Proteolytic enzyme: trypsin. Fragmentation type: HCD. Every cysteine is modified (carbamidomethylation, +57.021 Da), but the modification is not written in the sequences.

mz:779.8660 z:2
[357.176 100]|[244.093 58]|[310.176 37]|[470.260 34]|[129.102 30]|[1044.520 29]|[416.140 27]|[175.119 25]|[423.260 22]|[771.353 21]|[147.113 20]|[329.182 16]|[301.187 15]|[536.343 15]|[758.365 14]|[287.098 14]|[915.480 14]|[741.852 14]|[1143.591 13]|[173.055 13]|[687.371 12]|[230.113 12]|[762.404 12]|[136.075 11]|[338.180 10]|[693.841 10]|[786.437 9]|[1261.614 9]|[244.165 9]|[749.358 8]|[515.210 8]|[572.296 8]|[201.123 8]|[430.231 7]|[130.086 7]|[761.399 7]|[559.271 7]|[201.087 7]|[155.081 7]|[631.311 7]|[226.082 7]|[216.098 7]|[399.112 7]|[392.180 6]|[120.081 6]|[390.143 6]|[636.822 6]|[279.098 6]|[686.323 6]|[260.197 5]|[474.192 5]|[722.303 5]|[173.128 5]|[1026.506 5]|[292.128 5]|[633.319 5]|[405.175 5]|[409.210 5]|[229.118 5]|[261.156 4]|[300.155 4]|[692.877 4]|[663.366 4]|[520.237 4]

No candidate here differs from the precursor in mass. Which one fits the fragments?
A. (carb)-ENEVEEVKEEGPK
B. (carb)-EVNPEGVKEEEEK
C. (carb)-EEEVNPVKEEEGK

A

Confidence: strong
Ions assigned:
129.102,y1-H2O
130.086,y1-NH3
147.113,y1
173.055,b1
244.165,y2
287.098,b2
301.187,y3
399.112,b3-NH3
416.140,b3
430.231,y4
515.210,b4
559.271,y5
572.296,y10²⁺
636.822,y11²⁺
687.371,y6
693.841,y12²⁺
771.353,prec-NH3²⁺
786.437,y7
915.480,y8
1026.506,y9-H2O
1044.520,y9
1143.591,y10